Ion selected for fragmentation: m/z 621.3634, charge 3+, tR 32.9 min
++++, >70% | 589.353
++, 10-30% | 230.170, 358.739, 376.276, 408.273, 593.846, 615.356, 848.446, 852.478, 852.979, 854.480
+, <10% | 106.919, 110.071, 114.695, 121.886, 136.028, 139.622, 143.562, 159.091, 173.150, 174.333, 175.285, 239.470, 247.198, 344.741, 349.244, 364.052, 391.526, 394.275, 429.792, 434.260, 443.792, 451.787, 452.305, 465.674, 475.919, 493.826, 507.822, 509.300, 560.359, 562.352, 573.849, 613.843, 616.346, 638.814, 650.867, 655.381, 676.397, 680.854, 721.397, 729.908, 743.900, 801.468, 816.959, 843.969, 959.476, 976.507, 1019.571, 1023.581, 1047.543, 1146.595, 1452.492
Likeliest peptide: [+229.1629]-K[+229.1629]EVAQGDNWK[+229.1629]
Posterior probability: 99%
PTMs: a TMT 6/10/11-plex tag on the N-terminus, a TMT 6/10/11-plex tag on K1 and a TMT 6/10/11-plex tag on K10; Calculated mass: 1861.0666 Da; Precursor error: +0.9 ppm; Bond coverage: 7 of 9; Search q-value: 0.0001; From protein: Intercellular adhesion molecule 1 (ICAM1, A0ABI7Z913); Species: Felis catus
Explained peaks:
* 159.091 = imm(W)
* 230.170 = whole tag
* 358.739 = b2++
* 376.276 = y1
* 408.273 = b3++
* 443.792 = b4++
* 507.822 = b5++
* 562.352 = y2
* 593.846 = b7++
* 615.356 = parent-H2O+++
* 650.867 = b8++
* 676.397 = y3
* 743.900 = b9++
* 848.446 = y5
* 959.476 = y6-NH3
* 976.507 = y6
* 1047.543 = y7

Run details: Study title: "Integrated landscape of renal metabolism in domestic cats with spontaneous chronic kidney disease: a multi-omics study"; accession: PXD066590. Sample species: Felis catus. Conditions of this sample: material: kidney medulla. The proteins were cleaved with trypsin. Which instrument? Orbitrap Fusion Lumos.